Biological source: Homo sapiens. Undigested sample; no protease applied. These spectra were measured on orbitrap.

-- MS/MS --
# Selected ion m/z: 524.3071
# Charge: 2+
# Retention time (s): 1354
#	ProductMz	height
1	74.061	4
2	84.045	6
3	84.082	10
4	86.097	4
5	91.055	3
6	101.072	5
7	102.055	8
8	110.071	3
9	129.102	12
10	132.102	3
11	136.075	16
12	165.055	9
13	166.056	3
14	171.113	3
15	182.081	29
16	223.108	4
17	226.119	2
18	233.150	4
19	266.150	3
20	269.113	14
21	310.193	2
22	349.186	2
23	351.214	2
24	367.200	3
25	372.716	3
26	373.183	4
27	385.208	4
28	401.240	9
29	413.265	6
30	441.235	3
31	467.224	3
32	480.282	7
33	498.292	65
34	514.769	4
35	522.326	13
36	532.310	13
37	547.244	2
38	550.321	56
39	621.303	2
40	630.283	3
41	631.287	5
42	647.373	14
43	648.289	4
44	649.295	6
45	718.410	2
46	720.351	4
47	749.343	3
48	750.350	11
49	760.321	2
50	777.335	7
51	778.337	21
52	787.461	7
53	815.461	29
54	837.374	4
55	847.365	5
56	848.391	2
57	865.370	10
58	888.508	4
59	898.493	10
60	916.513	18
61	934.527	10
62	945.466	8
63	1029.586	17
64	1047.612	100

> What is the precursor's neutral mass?
The value is 1046.600 Da, the product of (m/z − 1.00728) and 2.

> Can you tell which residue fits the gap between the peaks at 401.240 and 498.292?
The gap is 97.052, which matches proline (P), residue mass 97.053.

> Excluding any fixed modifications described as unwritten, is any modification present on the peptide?
None to report.

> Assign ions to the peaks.
y1 = 132.102, y2 = 233.150, y4 = 401.240, y5 = 498.292, b3 = 413.265, b4 = 550.321, b5 = 647.373, b6 2+ = 372.716, b7 = 815.461, b8 = 916.513, y5-H2O = 480.282, b4-H2O = 532.310, b8-H2O = 898.493, a4 = 522.326, precursor = 1047.612, int. PPA = 266.150, int. PPAT = 367.200, imm T = 74.061, imm Q-NH3 = 84.045, imm K-NH3 = 84.082, imm L/I = 86.097, imm Q = 101.072, imm H = 110.071

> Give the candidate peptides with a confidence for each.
{"RQKHPPATL": "near certain"}

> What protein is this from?
Lysine-specific demethylase 5C (KDM5C, P41229), residues 994 to 1002 (shared; other genes: 1).